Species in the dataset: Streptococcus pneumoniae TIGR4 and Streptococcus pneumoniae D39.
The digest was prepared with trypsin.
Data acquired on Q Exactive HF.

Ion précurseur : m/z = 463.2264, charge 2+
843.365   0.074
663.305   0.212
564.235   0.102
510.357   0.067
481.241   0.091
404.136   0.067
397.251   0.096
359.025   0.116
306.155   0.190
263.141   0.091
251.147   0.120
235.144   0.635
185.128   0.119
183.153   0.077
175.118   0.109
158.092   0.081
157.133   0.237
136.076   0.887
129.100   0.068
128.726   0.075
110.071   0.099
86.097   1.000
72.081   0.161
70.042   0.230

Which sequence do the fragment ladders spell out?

The precursor's neutral mass is 924.438 Da, given m/z 463.2264 and charge 2+.

From a start of water plus a proton (19.018), the y ions read from the C-terminal end:
y1 175.118: +156.100 = R
y2 306.155: +131.037 = M
y4 564.235: +258.080 = possibly E + E
y5 663.305: +99.070 = V
Step from the final y ion to the whole peptide (MH+): 262.14 = a mass that would fit V + Y

Sequence with mass gaps: {262.14}V{258.080}MR.

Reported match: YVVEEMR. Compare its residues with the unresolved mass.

- YV: calculated 262.132, observed 262.14
- EE: calculated 258.085, observed 258.080
Calculated mass 924.438 Da; observed 924.438 Da.

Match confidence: near certain
Peaks accounted for: 72.081 V immonium, 136.076 Y immonium, 158.092 y1-NH3, 175.118 y1, 235.144 a2, 263.141 b2, 306.155 y2, 564.235 y4, 663.305 y5